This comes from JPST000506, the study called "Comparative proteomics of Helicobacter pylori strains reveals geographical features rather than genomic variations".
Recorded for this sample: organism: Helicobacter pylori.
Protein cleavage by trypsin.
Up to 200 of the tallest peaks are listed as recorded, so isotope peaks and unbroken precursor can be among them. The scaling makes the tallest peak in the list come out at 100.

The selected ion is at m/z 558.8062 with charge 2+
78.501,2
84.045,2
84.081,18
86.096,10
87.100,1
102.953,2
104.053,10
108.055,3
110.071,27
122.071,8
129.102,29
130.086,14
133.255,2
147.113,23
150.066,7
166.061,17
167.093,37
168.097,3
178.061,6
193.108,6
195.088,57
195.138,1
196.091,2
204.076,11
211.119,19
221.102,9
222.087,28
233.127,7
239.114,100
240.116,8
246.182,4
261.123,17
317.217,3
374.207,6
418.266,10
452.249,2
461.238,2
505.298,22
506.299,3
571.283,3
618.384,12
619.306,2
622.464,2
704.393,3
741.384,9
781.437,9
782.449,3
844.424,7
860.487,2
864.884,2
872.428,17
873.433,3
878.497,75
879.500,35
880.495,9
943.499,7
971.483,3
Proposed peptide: THPYISTGLK, probability 0.99
Modifications: none | Cleavages seen: 7 of 9 | Neutral mass: 1115.598 Da
What each peak is: b2 239.114 | y8 878.497 | y8 13C 879.500 | y1-H2O 129.102 | imm. H 110.071 | y1 147.113 | y5 505.298 | a2 211.119 | imm. K-NH3 84.081 | internal PY 261.123 | y1-NH3 130.086 | y6 618.384 | imm. L/I 86.096 | y4 418.266 | y7 781.437 | b2-H2O 221.102 | b2 13C 240.116 | internal PY-CO 233.127 | internal PYI 374.207 | y5 13C 506.299 | y3 317.217 | y8-H2O 860.487 | internal PYISTG 619.306 | internal PYIS 461.238 | imm. L/I 13C 87.100